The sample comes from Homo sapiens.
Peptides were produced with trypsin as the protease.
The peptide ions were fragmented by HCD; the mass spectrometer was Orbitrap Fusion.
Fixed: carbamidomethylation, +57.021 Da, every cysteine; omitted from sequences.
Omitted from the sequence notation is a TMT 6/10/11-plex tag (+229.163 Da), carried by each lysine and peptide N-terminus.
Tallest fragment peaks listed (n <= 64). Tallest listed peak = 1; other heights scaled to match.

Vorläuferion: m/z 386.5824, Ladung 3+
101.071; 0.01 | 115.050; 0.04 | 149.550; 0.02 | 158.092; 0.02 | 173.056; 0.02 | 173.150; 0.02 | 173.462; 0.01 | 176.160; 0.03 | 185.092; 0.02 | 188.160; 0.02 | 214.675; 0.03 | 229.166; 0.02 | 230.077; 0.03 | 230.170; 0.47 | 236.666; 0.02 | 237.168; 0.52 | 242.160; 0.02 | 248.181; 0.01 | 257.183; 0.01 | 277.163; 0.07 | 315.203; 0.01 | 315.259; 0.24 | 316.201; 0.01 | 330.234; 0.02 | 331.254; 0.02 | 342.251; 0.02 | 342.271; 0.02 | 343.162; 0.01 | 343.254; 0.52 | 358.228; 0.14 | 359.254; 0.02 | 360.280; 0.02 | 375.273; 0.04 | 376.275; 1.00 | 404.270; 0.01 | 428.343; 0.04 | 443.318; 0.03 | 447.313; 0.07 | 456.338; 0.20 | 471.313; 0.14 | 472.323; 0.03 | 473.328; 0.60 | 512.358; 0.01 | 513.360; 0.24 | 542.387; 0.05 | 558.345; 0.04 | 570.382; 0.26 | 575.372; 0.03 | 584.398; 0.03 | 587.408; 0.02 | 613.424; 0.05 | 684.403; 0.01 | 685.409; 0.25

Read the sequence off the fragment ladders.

Precursor m/z 386.5824, charge 3+, neutral mass 1156.725 Da.

b ions in order from the N-terminus, measured from a proton (1.007):
b1 343.254: +342.247 = L/I with the terminal +229.16
b2 456.338: +113.084 = L/I
b3 513.360: +57.022 = G
b4 570.382: +57.022 = G
b5 685.409: +115.027 = D
From the final b ion to the full peptide (MH+, water subtracted): 454.31 = a gap that fits K(+229.16) + P (order open)

So far the sequence reads LLGGD[gap 454.31], with masses in place of the unread parts. Mass does not tell L from I, so L stands for either.

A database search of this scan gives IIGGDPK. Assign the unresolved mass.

Gap 454.31 -> PK(tmt) (454.311)
Calculated mass 1156.722 Da; observed 1156.725 Da.

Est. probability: 0.99
Assignments:
int. GG: 115.050
int. GD: 173.056
int. GGD: 230.077
whole tag: 230.170
y2 2+: 237.168
a1: 315.259
int. IGGD: 343.162
b1: 343.254
y1: 376.275
a2: 428.343
b2: 456.338
y2: 473.328
b3: 513.360
a4: 542.387
b4: 570.382
b5: 685.409